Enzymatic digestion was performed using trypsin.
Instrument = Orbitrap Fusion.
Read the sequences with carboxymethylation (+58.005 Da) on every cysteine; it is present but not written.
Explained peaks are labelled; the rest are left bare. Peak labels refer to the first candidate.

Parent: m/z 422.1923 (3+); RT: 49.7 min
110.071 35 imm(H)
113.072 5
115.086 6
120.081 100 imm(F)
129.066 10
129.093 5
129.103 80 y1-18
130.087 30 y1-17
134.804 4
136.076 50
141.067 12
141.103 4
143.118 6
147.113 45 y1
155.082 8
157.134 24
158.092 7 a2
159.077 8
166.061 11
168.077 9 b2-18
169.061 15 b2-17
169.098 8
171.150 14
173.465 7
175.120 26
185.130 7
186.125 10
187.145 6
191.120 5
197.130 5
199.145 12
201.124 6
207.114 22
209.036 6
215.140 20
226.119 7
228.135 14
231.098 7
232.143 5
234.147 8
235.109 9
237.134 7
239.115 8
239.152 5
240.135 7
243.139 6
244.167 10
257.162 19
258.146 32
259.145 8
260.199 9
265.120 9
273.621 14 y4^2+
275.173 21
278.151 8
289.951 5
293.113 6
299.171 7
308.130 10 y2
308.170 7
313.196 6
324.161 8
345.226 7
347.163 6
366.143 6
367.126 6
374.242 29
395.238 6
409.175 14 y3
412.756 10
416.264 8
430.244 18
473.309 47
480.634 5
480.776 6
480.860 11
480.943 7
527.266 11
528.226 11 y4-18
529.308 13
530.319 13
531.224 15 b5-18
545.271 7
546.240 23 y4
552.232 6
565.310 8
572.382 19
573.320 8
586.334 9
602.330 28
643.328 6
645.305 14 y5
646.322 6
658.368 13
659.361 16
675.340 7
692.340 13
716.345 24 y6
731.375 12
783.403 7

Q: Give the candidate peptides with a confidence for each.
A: QGESFAVHTCK [confident, 99%]
Probably mixed in: GKGASGSFVVVQK [z=3] - 186.13 is b2 | 275.17 is y2 | 374.24 is y3 | 473.31 is y4 | 545.27 is b7 | 572.38 is y5 | 692.34 is b8